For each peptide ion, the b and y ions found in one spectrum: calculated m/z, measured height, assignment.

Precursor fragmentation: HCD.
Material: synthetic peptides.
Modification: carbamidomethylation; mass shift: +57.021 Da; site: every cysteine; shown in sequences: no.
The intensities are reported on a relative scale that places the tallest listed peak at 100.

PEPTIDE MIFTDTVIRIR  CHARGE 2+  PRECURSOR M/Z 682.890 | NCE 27
175.119 38 y1
245.132 27 b2
288.203 13 y2
379.256 100 y6++
392.200 4 b3
436.769 3 y7++
487.293 3 y8++
557.388 4 y4
560.827 31 y9++
608.275 12 b5
617.369 10 y10++
757.504 19 y6
872.531 4 y7
973.579 12 y8
1077.576 10 b9
1120.647 13 y9
1190.660 22 b10

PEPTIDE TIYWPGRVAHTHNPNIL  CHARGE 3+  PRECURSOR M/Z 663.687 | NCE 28
132.102 23 y1
215.139 96 b2
245.186 12 y2
378.202 28 b3
456.282 14 y4
564.282 14 b4
641.838 8 b11++
661.334 14 b5
707.383 9 y6
713.389 72 y13++
767.389 62 b13++
806.429 30 y14++
808.431 30 y7
815.916 23 b14++
872.937 75 b15++
887.960 100 y15++
945.490 7 y8
1181.621 9 b10

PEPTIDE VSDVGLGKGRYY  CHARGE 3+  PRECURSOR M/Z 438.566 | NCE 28
182.081 1 y1
187.108 6 b2
302.135 2 b3
343.685 1 y5++
345.145 1 y2
372.195 1 y6++
428.737 2 y7++
457.248 14 y8++
501.246 1 y3
506.782 21 y9++
558.267 7 y4
564.296 25 y10++
607.812 100 y11++
686.362 3 y5
743.383 17 y6
856.468 3 y7
913.489 9 y8
1012.557 1 y9

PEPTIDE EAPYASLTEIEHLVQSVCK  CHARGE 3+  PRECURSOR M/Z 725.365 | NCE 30
136.075 11 immonium Y
147.113 17 y1
298.140 100 b3
307.143 57 y2
461.203 25 b4
485.761 22 y8++
493.244 20 y4
532.240 12 b5
606.824 9 y10++
621.302 21 y5
671.320 31 b12++
720.371 26 y6
721.869 20 y12++
727.862 13 b13++
778.411 20 y13++
821.927 44 y14++
833.455 22 y7
857.446 64 y15++
938.977 36 y16++
970.514 31 y8
1099.556 24 y9
1212.641 12 y10
1341.683 10 y11

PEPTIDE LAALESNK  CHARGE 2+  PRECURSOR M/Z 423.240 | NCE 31
147.113 89 y1
185.128 87 b2
256.166 23 b3
261.156 27 y2
348.188 52 y3
477.230 31 y4
590.314 38 y5
661.352 100 y6
732.389 80 y7

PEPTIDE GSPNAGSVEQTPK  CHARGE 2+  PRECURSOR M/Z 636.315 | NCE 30
145.061 2 b2
147.113 4 y1
244.166 20 y2
345.213 6 y3
356.156 2 b4
427.194 6 b5
473.272 3 y4
564.288 100 y11++
602.314 8 y5
607.804 2 y12++
701.383 7 y6
788.415 8 y7
845.436 35 y8
916.473 18 y9
1030.516 14 y10

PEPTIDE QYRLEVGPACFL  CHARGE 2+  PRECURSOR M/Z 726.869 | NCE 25
132.102 6 y1
279.170 100 y2
292.129 5 b2
423.727 3 b7++
439.201 47 y3
448.230 9 b3
472.253 15 b8++
507.772 44 b9++
510.238 2 y4
561.314 7 b4
581.308 2 y10++
587.787 71 b10++
607.291 37 y5
661.322 23 b11++
664.312 58 y6
690.357 48 b5
763.381 18 y7
789.425 93 b6
846.447 56 b7
892.423 3 y8
943.500 3 b8
1005.507 4 y9
1014.537 88 b9
1161.609 9 y10
1174.567 80 b10
1321.636 5 b11
1324.672 1 y11

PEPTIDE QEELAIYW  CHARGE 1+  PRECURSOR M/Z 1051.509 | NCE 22
258.108 6 b2
387.151 8 b3
500.235 15 b4
571.272 65 b5
684.356 100 b6
847.420 52 b7

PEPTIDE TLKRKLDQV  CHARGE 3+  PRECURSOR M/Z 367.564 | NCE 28
118.086 39 y1
215.139 17 b2
370.761 7 b6++
428.274 100 b7++
443.777 21 y7++
492.303 78 b8++
500.319 8 y8++

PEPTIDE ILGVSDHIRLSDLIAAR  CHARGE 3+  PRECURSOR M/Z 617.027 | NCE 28
175.119 1 y1
227.175 10 b2
284.197 4 b3
317.193 1 y3
383.265 1 b4
430.277 1 y4
496.288 1 b9++
507.806 2 y9++
543.361 4 y5
564.348 1 y10++
596.346 1 b11++
632.878 7 y11++
653.859 2 b12++
658.388 1 y6
690.391 2 y12++
710.401 1 b13++
722.383 1 b7
733.907 20 y13++
745.420 1 y7
766.943 1 b14++
783.442 5 y14++
802.462 1 b15++
811.952 100 y15++
858.504 1 y8
868.494 21 y16++

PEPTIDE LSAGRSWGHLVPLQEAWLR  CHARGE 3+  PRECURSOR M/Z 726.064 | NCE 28
175.119 7 y1
201.123 6 b2
272.160 4 b3
288.203 2 y2
474.282 3 y3
476.741 70 b9++
506.782 36 y8++
533.283 100 b10++
545.319 4 y4
556.317 6 y9++
582.817 82 b11++
674.362 7 y5
681.388 2 y11++
687.886 2 b13++
802.421 10 y6
815.416 9 b8
816.436 10 b15++
846.454 3 y14++
915.505 7 y7
944.995 2 b17++
952.475 10 b9
1012.557 97 y8
1032.050 4 y18++
1065.559 4 b10
1111.626 12 y9
1164.627 16 b11
1224.710 4 y10

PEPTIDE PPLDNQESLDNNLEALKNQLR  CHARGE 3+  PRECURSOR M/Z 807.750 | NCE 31
175.119 23 y1
195.113 4 b2
288.203 8 y2
308.197 9 b3
329.703 8 y5++
386.245 8 y6++
416.262 11 y3
421.764 18 y7++
423.224 26 b4
486.285 13 y8++
530.305 62 y4
537.267 9 b5
542.827 17 y9++
599.849 10 y10++
656.870 18 y11++
658.399 63 y5
665.325 19 b6
714.384 9 y12++
770.926 4 y13++
771.484 45 y6
794.368 39 b7
814.442 9 y14++
842.521 87 y7
878.963 5 y15++
881.400 28 b8
942.992 2 y16++
971.563 100 y8
994.484 23 b9
1000.014 9 y17++
1057.527 9 y18++
1084.647 22 y9
1109.511 41 b10
1114.069 5 y19++
1162.596 4 y20++
1198.690 7 y10
1223.554 16 b11
1312.733 4 y11
1337.597 15 b12
1427.760 2 y12
1450.681 2 b13

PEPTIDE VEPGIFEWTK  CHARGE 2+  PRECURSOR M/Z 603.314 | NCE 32
147.113 6 y1
229.118 24 b2
248.160 5 y2
434.240 10 y3
489.258 100 y8++
563.282 7 y4
710.351 24 y5
823.435 10 y6
880.456 28 y7
977.509 42 y8
1106.552 1 y9

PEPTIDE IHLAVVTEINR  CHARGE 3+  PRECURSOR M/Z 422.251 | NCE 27
175.119 14 y1
251.150 31 b2
289.162 22 y2
316.672 13 y5++
364.234 19 b3
367.732 2 b7++
402.246 82 y3
435.271 37 b4
531.289 72 y4
534.340 98 b5
632.336 100 y5
633.408 18 b6
731.405 7 y6
734.456 2 b7
863.499 2 b8